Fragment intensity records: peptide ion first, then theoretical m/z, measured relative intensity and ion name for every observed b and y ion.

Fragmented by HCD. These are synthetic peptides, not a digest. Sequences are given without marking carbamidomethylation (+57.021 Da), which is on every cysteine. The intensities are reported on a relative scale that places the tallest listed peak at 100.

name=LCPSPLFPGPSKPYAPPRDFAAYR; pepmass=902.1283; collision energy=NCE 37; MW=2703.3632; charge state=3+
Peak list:
  945.487; 100 y17++
  175.119; 33 y1
  627.325; 27 y5
  712.359; 23 y12++
  1216.131; 19 y22++
  274.122; 17 b2
  1019.021; 14 y18++
  896.960; 13 y16++
  1124.089; 12 y20++
  868.449; 9 y15++
  776.407; 8 y13++
  742.352; 8 y6
  1423.712; 7 y12
END

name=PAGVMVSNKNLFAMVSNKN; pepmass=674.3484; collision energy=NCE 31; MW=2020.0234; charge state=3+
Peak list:
  226.119; 100 b3
  462.231; 96 y4
  325.187; 89 b4
  133.061; 86 y1
  169.097; 64 b2
  555.296; 52 b6
  456.228; 47 b5
  763.377; 44 y7
  561.299; 36 y5
  910.445; 36 y8
  926.974; 36 y17++
  261.156; 33 y2
  848.929; 29 y15++
  556.300; 27 b11++
  692.340; 27 y6
  962.493; 27 y18++
  499.758; 24 b10++
  783.409; 24 y14++
  733.875; 22 y13++
  898.463; 19 y16++
  884.466; 18 b9
  665.353; 16 b13++
  1137.572; 16 y10
  375.199; 13 y3
  642.328; 11 b7
  756.371; 11 b8
  730.873; 11 b14++
  1023.529; 9 y9
  998.509; 9 b10
  690.359; 8 y12++
  629.834; 7 b12++
END

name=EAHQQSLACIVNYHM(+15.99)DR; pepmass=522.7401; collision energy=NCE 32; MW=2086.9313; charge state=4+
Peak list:
  475.711; 100 y7++
  647.787; 83 y10++
  612.268; 82 y9++
  681.295; 79 b6
  532.253; 77 y8++
  851.346; 76 y6
  574.240; 64 y4
  950.415; 60 y7
  426.177; 45 y6++
  175.119; 39 y1
  737.304; 38 y5
  437.181; 33 y3
  594.263; 29 b5
  466.204; 21 b4
  338.146; 20 b3
  341.151; 19 b6++
  794.379; 17 b7
  369.155; 16 y5++
  290.146; 16 y2
  408.515; 15 y9+++
  1063.499; 14 y8
  865.416; 12 b8
  287.624; 9 y4++
  704.329; 8 y11++
  355.171; 8 y8+++
  397.693; 6 b7++
  297.635; 6 b5++
  432.194; 5 y10+++
  433.212; 5 b8++
  201.087; 5 b2
  1025.447; 2 b9
  619.303; 2 b11++
  569.769; 1 b10++
END

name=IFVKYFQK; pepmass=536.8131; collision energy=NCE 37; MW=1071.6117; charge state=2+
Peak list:
  713.398; 100 y5
  812.466; 99 y6
  585.303; 94 y4
  261.160; 92 b2
  422.240; 61 y3
  959.535; 47 y7
  147.113; 46 y1
  275.171; 28 y2
  480.271; 21 y7++
  651.386; 10 b5
  406.737; 10 y6++
  357.203; 9 y5++
  360.228; 8 b3
  798.455; 4 b6
END

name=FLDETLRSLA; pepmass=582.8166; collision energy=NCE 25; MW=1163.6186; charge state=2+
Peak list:
  904.473; 100 y8
  261.160; 32 b2
  660.404; 17 y6
  789.446; 15 y7
  962.494; 12 b8
  376.187; 11 b3
  559.356; 10 y5
  481.751; 9 b8++
  1017.557; 9 y9
  446.272; 8 y4
  538.293; 7 b9++
  875.462; 5 b7
  505.229; 5 b4
  509.282; 3 y9++
  606.277; 2 b5
  203.139; 2 y2
  438.235; 2 b7++
  1075.578; 2 b9
  290.171; 1 y3
  719.361; 1 b6
  452.740; 1 y8++
END

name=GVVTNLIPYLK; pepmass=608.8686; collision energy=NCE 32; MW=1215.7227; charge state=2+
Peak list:
  520.313; 100 y4
  961.572; 34 y8
  633.397; 22 y5
  860.524; 20 y7
  157.097; 19 b2
  746.481; 14 y6
  260.197; 11 y2
  256.166; 10 b3
  1060.640; 9 y9
  147.113; 5 y1
  357.213; 5 b4
  423.260; 5 y3
  584.340; 4 b6
  481.289; 2 y8++
  697.424; 1 b7
END

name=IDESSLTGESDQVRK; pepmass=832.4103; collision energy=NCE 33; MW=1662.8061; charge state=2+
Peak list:
  1019.512; 100 y9
  918.464; 85 y8
  229.118; 35 b2
  732.400; 30 y6
  1132.596; 29 y10
  718.355; 28 y13++
  1219.628; 26 y11
  530.341; 24 y4
  775.868; 21 y14++
  1306.660; 19 y12
  358.161; 18 b3
  653.833; 17 y12++
  861.442; 15 y7
  610.318; 12 y11++
  303.214; 12 y2
  532.225; 10 b5
  445.193; 9 b4
  1435.702; 7 y13
  510.259; 6 y9++
  566.801; 6 y10++
  645.368; 6 y5
  1550.729; 4 y14
  746.357; 3 b7
  147.113; 3 y1
  459.736; 2 y8++
  1517.708; 2 b14
  1134.480; 1 b11
  932.421; 1 b9
  803.378; 1 b8
  759.358; 1 b14++
  1262.538; 1 b12
END

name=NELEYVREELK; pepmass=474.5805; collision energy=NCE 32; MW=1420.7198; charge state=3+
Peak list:
  533.282; 100 y8++
  589.824; 61 y9++
  468.761; 47 y7++
  260.197; 41 y2
  147.113; 38 y1
  244.093; 18 b2
  936.515; 16 y7
  387.229; 16 y6++
  654.346; 12 y10++
  773.452; 7 y6
  1065.557; 7 y8
  337.695; 7 y5++
  674.383; 6 y5
  357.177; 4 b3
  389.239; 3 y3
  518.282; 2 y4
END

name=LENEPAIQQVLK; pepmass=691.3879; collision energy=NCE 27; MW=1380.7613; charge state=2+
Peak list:
  896.556; 100 y8
  243.134; 22 b2
  486.219; 21 b4
  448.782; 21 y8++
  1139.642; 18 y10
  357.177; 18 b3
  615.382; 12 y5
  1025.599; 8 y9
  799.504; 6 y7
  728.466; 5 y6
  487.324; 5 y4
  260.197; 5 y2
  147.113; 4 y1
  570.325; 3 y10++
  767.393; 3 b7
  359.265; 2 y3
  654.309; 2 b6
  1268.684; 1 y11
  895.452; 1 b8
  634.846; 1 y11++
  1235.663; 1 b11
  583.272; 1 b5
  1023.511; 1 b9
  513.303; 1 y9++
  364.737; 1 y6++
END

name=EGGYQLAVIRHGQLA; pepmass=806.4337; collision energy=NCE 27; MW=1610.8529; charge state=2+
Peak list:
  964.569; 100 y9
  761.910; 82 b14++
  893.532; 66 y8
  705.368; 65 b13++
  681.379; 61 y6
  1077.653; 54 y10
  794.463; 50 y7
  741.912; 32 y14++
  525.278; 32 y5
  648.299; 24 b6
  641.339; 20 b12++
  713.402; 19 y13++
  535.215; 18 b5
  719.336; 16 b7
  407.156; 16 b4
  1205.711; 15 y11
  684.891; 15 y12++
  1224.648; 14 b11
  1087.589; 14 b10
  818.404; 13 b8
  244.093; 9 b3
END